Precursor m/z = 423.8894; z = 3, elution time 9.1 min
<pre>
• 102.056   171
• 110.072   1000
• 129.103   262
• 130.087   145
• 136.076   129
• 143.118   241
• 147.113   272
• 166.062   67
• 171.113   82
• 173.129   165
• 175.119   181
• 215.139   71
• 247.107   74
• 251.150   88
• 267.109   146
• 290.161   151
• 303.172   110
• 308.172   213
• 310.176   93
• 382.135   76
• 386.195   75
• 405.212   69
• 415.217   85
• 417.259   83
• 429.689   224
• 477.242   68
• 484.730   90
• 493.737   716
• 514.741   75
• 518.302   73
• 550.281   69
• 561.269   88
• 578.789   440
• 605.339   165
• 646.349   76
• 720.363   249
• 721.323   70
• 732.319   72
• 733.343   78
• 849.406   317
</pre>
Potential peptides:
1. LGIHEDSTNRK	confident, 99%
Chemical formula: C52H88N18O19
Calculated mass: 1268.6473 Da
Explained intensity: 73%
Cleavages seen: 9 of 10
Measured neutral mass: 1268.646 Da
Fragment assignments:
<pre>
• 102.056   171 "Imm-E"
• 110.072   1000 "Imm-H"
• 129.103   262 "y1-H2O+"
• 130.087   145 "y1-NH3+"
• 136.076   129 "n/a"
• 143.118   241 "a2+"
• 147.113   272 "y1+"
• 166.062   67 "n/a"
• 171.113   82 "b2+"
• 173.129   165 "n/a"
• 175.119   181 "n/a"
• 215.139   71 "n/a"
• 247.107   74 "n/a"
• 251.150   88 "internal IH"
• 267.109   146 "internal HE"
• 290.161   151 "n/a"
• 303.172   110 "y5++"
• 308.172   213 "internal GIH"
• 310.176   93 "n/a"
• 382.135   76 "internal HED"
• 386.195   75 "y10+++"
• 405.212   69 "n/a"
• 415.217   85 "n/a"
• 417.259   83 "y3+"
• 429.689   224 "n/a"
• 477.242   68 "n/a"
• 484.730   90 "y8-H2O++"
• 493.737   716 "y8++"
• 514.741   75 "n/a"
• 518.302   73 "y4+"
• 550.281   69 "y9++"
• 561.269   88 "n/a"
• 578.789   440 "y10++"
• 605.339   165 "y5+"
• 646.349   76 "n/a"
• 720.363   249 "y6+"
• 721.323   70 "n/a"
• 732.319   72 "n/a"
• 733.343   78 "n/a"
• 849.406   317 "y7+"
</pre>

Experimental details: Proteolysis: trypsin. Fragmented by HCD.